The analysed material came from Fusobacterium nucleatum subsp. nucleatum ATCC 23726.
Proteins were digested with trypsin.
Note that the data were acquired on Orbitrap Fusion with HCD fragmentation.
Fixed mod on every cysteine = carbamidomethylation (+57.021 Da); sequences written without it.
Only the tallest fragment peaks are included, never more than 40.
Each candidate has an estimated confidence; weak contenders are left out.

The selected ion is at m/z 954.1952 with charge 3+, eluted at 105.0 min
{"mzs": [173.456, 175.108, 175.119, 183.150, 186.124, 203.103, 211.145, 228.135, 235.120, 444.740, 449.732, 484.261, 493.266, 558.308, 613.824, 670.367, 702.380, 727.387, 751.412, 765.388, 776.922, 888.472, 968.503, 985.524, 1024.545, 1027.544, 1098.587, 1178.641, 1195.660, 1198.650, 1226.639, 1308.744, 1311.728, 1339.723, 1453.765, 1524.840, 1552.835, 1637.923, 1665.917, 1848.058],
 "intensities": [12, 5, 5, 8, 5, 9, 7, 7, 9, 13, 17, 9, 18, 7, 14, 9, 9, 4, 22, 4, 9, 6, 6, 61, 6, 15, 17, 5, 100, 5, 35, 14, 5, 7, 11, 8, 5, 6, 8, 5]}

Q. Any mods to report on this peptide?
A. Negative.

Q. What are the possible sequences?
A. TTTEIRPLDAQINVLPIPHGSALFTR
Confidence: 99%

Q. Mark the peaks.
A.
  175.108 a2
  175.119 y1
  183.150 internal PL-28
  203.103 b2
  211.145 internal PL
  228.135 internal IN
  235.120 internal PH
  444.740 y8(2+)
  484.261 y9-18(2+)
  493.266 y9(2+)
  613.824 b11(2+)
  670.367 b12(2+)
  702.380 b6
  727.387 b13(2+)
  751.412 y7
  776.922 b14(2+)
  888.472 y8
  968.503 y9-17
  985.524 y9
  1027.544 b9
  1098.587 b10
  1178.641 y11-17
  1195.660 y11
  1198.650 a11
  1226.639 b11
  1308.744 y12
  1311.728 a12
  1339.723 b12
  1453.765 b13
  1524.840 a14
  1552.835 b14
  1637.923 a15
  1665.917 b15

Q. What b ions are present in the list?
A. b2, b6, b9, b10, b11, b12, b13, b14 and b15.

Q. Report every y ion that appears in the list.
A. y1, y7, y8, y9, y11 and y12.

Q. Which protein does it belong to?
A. Polyribonucleotide nucleotidyltransferase (pnp, Q8RIA1), residues 333 to 358.